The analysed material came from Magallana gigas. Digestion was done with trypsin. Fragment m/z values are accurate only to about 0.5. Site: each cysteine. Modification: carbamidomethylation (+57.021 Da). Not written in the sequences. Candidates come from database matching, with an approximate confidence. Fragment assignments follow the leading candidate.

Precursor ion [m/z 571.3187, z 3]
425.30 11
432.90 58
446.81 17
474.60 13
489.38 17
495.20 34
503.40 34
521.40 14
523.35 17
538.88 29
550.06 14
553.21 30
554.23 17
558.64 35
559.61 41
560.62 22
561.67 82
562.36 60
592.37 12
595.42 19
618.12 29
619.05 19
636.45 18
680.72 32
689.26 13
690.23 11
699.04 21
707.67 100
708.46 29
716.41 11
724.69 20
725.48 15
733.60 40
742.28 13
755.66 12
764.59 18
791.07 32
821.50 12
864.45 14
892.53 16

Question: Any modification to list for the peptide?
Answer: No.

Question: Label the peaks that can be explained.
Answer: 446.81 b8²⁺ | 503.40 b9²⁺ | 521.40 y4 | 523.35 b5 | 538.88 y9²⁺ | 592.37 y5 | 595.42 y10²⁺ | 636.45 b6 | 707.67 y6 or y12²⁺ | 764.59 b7 or y13²⁺ | 892.53 b8

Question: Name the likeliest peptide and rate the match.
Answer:
* LALPQIQQIDATLCK 99%

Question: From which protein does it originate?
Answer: Protein phosphatase 1 regulatory subunit 7 (CGI_10003556, K1PYQ1), residues 319 to 333; the same sequence is also encoded elsewhere (other genes: 4).

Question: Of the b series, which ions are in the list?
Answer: b5, b6, b8 and b9.

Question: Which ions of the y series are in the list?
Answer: y4, y5, y9 and y10.

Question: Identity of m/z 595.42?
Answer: Peak m/z 595.42 -> y10²⁺: the last 10 residues (IQQIDATLCK), charge 2+.